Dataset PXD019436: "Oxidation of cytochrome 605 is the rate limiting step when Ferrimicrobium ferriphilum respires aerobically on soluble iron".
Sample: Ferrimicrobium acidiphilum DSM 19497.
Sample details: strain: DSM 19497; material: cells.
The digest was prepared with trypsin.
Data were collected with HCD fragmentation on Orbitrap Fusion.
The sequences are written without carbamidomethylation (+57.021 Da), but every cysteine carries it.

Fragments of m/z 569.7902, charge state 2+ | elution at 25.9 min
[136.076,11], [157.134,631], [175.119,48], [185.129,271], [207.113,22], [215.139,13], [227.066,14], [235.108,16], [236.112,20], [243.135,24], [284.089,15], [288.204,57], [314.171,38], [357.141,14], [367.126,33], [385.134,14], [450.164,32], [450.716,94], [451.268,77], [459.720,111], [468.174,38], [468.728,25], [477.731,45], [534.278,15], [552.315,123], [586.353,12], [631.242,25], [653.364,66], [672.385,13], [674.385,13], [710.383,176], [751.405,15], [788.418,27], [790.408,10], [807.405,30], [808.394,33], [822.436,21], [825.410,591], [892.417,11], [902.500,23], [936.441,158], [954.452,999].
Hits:
1) AIEN[Deamidated]GTTYLR (confidence 99%)
Calculated monoisotopic mass: 1137.5666 Da | Protein: Cyanophycinase (cphB, A0A0D8FUH3)
Interpreted peaks:
[136.076,11] imm. Y, [157.134,631] a2, [175.119,48] y1, [185.129,271] b2, [207.113,22] ?, [215.139,13] int(IE-CO), [227.066,14] ?, [235.108,16] ?, [236.112,20] ?, [243.135,24] int(IE), [284.089,15] ?, [288.204,57] y2, [314.171,38] b3, [357.141,14] ?, [367.126,33] ?, [385.134,14] ?, [450.164,32] ?, [450.716,94] ?, [451.268,77] y3, [459.720,111] ?, [468.174,38] ?, [468.728,25] y8-H2O 2+, [477.731,45] y8 2+, [534.278,15] y9 2+, [552.315,123] y4, [586.353,12] ?, [631.242,25] ?, [653.364,66] y5, [672.385,13] ?, [674.385,13] ?, [710.383,176] y6, [751.405,15] ?, [788.418,27] ?, [790.408,10] ?, [807.405,30] y7-H2O, [808.394,33] ?, [822.436,21] ?, [825.410,591] y7, [892.417,11] ?, [902.500,23] ?, [936.441,158] y8-H2O, [954.452,999] y8.